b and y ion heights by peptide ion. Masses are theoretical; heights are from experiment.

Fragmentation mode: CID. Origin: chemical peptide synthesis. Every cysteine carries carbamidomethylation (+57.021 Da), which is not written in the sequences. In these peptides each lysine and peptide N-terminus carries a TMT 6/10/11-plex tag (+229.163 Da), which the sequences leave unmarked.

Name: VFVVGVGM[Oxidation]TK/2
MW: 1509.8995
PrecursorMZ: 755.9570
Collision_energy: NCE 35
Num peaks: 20
329.239 41 b1
376.276 19 y1
468.773 2 y7²⁺
476.307 50 b2
477.323 23 y2
575.375 88 b3
591.841 1 y9²⁺
624.359 9 y3
674.444 100 b4
681.380 56 y4
731.465 35 b5
780.449 11 y5
830.534 63 b6
837.470 84 y6
887.555 15 b7
936.539 53 y7
1034.591 9 b8
1035.607 26 y8
1135.638 6 b9
1182.675 41 y9

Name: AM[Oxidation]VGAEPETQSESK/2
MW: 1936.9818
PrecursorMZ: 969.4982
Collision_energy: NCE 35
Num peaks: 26
301.207 3 b1
376.276 5 y1
448.243 7 b2
463.308 17 y2
519.269 3 y7²⁺
547.311 7 b3
567.796 2 y8²⁺
592.350 6 y3
604.333 5 b4
675.370 10 b5
679.382 14 y4
804.412 48 b6
807.441 5 y5
908.489 22 y6
1030.508 8 b8
1131.555 2 b9
1134.584 100 y8
1259.614 4 b10
1263.627 13 y9
1334.664 8 y10
1346.646 2 b11
1391.685 24 y11
1475.689 7 b12
1490.754 8 y12
1562.721 2 b13
1637.789 4 y13

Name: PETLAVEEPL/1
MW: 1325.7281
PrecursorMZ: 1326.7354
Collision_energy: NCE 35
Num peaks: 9
456.266 4 b2
557.313 8 b3
670.397 16 b4
741.434 31 b5
770.429 2 y7
840.503 34 b6
969.545 45 b7
1098.588 100 b8
1195.641 3 b9